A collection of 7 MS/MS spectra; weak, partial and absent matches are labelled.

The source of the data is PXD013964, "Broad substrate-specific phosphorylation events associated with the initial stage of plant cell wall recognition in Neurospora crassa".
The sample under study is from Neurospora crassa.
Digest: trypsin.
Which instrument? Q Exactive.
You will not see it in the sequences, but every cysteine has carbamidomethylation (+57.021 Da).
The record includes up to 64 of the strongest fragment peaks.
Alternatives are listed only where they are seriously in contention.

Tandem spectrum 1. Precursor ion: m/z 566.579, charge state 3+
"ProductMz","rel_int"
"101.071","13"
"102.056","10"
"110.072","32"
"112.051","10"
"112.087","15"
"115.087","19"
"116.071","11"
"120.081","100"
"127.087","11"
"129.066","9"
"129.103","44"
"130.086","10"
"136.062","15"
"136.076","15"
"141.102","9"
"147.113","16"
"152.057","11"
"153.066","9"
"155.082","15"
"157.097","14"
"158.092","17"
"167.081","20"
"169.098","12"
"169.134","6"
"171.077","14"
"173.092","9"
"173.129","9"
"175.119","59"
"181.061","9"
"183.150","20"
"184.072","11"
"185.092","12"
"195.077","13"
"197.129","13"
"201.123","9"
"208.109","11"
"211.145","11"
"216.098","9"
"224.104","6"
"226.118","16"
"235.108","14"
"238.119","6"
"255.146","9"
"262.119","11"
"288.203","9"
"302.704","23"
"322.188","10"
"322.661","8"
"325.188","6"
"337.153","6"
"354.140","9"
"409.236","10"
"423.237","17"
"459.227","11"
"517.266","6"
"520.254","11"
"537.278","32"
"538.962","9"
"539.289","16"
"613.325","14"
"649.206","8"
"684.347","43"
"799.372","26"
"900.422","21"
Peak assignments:
101.071,a1
112.087,Imm-R-NH3
120.081,Imm-F
158.092,y1-NH3
175.119,y1
216.098,b2
322.188,y2
423.237,y3
520.254,y4-NH3
537.278,y4
684.347,y5
799.372,y6
900.422,y7
First choice: QSS(+79.97)NTSLTDFNTFR (very low) or QSSNTS(+79.97)LTDFNTFR (very low) or QSSNT(+79.97)SLTDFNTFR (very low) or QS(+79.97)SNTSLTDFNTFR (very low)
The doubt is over which residue is modified.
From protein: non-specific serine/threonine protein kinase (stk-10, V5IQP2)

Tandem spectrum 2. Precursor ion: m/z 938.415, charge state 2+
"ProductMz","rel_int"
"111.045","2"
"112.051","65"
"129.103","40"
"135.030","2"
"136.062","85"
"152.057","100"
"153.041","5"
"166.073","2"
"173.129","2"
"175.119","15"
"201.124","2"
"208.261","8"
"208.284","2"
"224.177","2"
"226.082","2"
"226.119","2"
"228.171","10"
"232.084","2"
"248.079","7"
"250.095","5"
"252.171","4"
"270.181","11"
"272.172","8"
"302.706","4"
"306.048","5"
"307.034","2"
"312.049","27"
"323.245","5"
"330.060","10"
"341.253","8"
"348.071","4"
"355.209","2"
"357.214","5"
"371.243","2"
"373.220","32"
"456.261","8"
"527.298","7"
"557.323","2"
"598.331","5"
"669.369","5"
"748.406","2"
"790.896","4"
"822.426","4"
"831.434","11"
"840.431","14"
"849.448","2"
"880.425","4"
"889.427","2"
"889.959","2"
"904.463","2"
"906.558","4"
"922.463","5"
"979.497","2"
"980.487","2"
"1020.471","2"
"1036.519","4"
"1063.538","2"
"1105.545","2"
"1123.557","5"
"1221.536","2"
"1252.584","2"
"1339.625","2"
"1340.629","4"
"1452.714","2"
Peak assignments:
175.119,y1
228.171,b2
323.245,b3-H2O
341.253,b3
355.209,y3-H2O
373.220,y3
456.261,y4-H3PO4
527.298,y5-H3PO4
598.331,y6-H3PO4
669.369,y7-H3PO4
889.427,precursor-H3PO4²⁺
1221.536,y13-H3PO4
First choice: VKLSESGGPSS(+79.97)AAAT(+79.97)PTR (very low) or VKLSES(+79.97)GGPSSAAAT(+79.97)PTR (very low) or VKLSESGGPS(+79.97)SAAAT(+79.97)PTR (very low)
The doubt is over which residue is modified.
From protein: High mobility group protein (NCU02819, V5IQP5)

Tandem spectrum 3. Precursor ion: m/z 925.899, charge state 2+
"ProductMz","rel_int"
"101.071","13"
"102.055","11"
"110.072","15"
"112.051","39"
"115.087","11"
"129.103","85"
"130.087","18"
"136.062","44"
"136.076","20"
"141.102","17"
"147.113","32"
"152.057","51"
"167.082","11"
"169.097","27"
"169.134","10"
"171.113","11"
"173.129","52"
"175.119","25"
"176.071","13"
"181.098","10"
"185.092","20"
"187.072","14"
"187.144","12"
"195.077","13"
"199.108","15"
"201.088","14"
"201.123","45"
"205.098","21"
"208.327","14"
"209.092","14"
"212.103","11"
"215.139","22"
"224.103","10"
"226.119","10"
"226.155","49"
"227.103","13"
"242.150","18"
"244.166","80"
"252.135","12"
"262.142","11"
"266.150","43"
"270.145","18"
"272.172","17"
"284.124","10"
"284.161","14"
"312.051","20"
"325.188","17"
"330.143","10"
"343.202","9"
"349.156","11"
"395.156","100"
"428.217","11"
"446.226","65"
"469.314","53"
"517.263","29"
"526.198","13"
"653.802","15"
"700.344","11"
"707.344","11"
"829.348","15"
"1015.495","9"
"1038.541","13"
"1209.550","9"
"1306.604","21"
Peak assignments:
129.103,y1-H2O
130.087,y1-NH3
136.076,Imm-Y
147.113,y1
187.144,a2
215.139,b2
262.142,y2
284.161,b3-H3PO4
428.217,y4-H2O
446.226,y4
517.263,y5
653.802,y13²⁺
700.344,y7-NH3
1209.550,y12
1306.604,y13
First choice: LTS(+79.97)YPSSCASSIAPSDK (high) or LTSY(+79.97)PSSCASSIAPSDK (very low)
The doubt is over which residue is modified.
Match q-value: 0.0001 | From protein: TBC domain-containing protein (NCU03330, Q1K4P9) | Residues whose order the peaks leave open: L1-T2, S3-Y4, S6-I12, P14-S15

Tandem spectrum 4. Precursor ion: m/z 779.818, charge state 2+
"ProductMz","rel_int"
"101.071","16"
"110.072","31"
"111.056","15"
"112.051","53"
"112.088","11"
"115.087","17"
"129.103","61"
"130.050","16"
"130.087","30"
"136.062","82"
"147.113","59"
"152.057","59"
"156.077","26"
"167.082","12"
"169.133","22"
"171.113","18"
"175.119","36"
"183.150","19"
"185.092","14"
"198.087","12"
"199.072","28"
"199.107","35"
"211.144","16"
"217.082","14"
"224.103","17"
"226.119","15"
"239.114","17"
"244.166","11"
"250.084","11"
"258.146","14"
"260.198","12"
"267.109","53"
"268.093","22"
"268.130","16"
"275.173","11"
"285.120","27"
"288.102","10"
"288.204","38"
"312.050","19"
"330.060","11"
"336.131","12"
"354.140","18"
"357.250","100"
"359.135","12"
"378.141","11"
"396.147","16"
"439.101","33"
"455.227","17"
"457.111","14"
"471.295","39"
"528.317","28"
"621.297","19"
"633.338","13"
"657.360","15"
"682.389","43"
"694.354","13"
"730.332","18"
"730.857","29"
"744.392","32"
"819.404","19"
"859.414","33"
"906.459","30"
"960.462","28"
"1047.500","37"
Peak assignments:
101.071,Imm-Q
129.103,y1-H2O
130.050,b1
130.087,y1-NH3
147.113,y1
199.072,b2-H2O
217.082,b2
260.198,y2
357.250,y3
471.295,y4
528.317,y5
657.360,y6
744.392,y7
859.414,y8
960.462,y9
1047.500,y10
First choice: (+42.01)-SSS(+79.97)QSTDSEGNPLK (moderate) or (+42.01)-SS(+79.97)SQSTDSEGNPLK (very low) or (+42.01)-S(+79.97)SSQSTDSEGNPLK (very low)
The doubt is over which residue is modified.
From protein: CENP-V/GFA domain-containing protein (NCU04342, Q7RX34)

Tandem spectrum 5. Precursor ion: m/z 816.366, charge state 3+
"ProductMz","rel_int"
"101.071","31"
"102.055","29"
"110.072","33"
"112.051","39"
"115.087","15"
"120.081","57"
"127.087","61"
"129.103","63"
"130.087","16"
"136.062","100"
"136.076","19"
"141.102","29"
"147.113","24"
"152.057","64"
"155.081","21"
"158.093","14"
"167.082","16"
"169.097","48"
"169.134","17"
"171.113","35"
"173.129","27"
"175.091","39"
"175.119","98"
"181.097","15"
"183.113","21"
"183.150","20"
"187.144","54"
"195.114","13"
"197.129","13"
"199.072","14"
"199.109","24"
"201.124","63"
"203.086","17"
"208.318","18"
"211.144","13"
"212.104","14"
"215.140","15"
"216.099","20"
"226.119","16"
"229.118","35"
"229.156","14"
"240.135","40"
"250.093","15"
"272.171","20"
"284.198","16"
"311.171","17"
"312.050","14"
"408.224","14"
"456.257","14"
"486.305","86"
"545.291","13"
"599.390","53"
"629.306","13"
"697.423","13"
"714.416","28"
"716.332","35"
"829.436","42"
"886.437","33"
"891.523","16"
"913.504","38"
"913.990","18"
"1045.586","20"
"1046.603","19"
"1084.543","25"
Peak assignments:
101.071,Imm-Q
102.055,Imm-E
110.072,Imm-H
158.093,y1-NH3
175.091,a2
175.119,y1
203.086,b2
629.306,y5
716.332,y6
886.437,y8
1084.543,y10
First choice: AMGSNQAHSGQLT(+79.97)PTGLSSETHR (moderate) or AMGSNQAHS(+79.97)GQLTPTGLSSETHR (very low) or AMGS(+79.97)NQAHSGQLTPTGLSSETHR (very low)
The doubt is over which residue is modified.
From protein: Uncharacterized protein (NCU04088, Q7RWM1)

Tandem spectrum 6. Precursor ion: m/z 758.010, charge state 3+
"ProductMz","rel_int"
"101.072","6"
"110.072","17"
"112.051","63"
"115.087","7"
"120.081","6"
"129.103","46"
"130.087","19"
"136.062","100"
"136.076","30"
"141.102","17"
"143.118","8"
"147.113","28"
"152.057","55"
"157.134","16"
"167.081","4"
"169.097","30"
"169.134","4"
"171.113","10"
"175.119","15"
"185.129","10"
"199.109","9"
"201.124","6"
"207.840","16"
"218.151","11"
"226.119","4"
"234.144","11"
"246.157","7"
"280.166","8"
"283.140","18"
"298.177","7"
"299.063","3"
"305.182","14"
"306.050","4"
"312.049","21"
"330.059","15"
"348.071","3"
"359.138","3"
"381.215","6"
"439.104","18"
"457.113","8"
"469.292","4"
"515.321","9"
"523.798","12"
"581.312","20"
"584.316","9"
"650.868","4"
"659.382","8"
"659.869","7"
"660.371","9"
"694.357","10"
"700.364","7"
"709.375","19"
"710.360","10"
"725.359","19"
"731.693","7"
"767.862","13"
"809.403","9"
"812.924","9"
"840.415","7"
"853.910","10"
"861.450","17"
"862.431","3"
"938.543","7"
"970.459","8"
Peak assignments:
129.103,y1-H2O
130.087,y1-NH3
136.076,Imm-Y
147.113,y1
201.124,y2-NH3
218.151,y2
305.182,y3
523.798,b10-H3PO4²⁺
581.312,b11-H3PO4²⁺
710.360,b13-H3PO4²⁺
725.359,precursor-H3PO4³⁺
767.862,b14-H3PO4²⁺
853.910,b16-H3PO4²⁺
First choice: RRPLPATGNT(+79.97)DEEDTAYSAK (low) or RRPLPAT(+79.97)GNTDEEDTAYSAK (very low)
The doubt is over which residue is modified.
From protein: AAA family ATPase (NCU02420, V5IKK6)

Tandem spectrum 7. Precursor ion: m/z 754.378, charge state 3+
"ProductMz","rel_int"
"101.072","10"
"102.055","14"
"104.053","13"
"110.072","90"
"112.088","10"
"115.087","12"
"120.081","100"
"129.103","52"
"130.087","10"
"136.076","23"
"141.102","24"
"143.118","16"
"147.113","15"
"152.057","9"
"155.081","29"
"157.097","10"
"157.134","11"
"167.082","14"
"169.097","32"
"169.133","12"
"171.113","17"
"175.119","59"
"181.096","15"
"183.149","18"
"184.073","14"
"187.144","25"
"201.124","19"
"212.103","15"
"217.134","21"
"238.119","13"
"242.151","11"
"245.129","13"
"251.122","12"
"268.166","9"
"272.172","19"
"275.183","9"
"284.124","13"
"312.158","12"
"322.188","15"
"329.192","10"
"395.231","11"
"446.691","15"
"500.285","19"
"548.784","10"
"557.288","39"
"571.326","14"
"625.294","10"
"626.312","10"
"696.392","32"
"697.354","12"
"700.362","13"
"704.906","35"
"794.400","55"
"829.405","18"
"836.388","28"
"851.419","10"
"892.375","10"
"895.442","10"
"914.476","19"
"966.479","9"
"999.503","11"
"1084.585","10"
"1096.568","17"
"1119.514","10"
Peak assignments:
104.053,Imm-M
112.088,Imm-R-NH3
120.081,Imm-F
175.119,y1
217.134,a2
242.151,internal-AIG
245.129,b2
272.172,y2
329.192,y3
395.231,internal-PPVT
446.691,y8²⁺
557.288,y5
626.312,y6-H3PO4
794.400,y8-H3PO4
851.419,y17-H2O²⁺
892.375,y8
895.442,y9-H3PO4
914.476,b9
966.479,y10-H3PO4
1084.585,b11
First choice: FPPVTPGFAIGLATPAS(+79.97)PMGPR (very high)
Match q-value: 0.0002 | From protein: WD repeat containing protein 48 (NCU01569, Q1K4X0) | Residues whose order the peaks leave open: F1-P2, P3-A9, I10-G11, L12-T14, P15-S17, P18-M19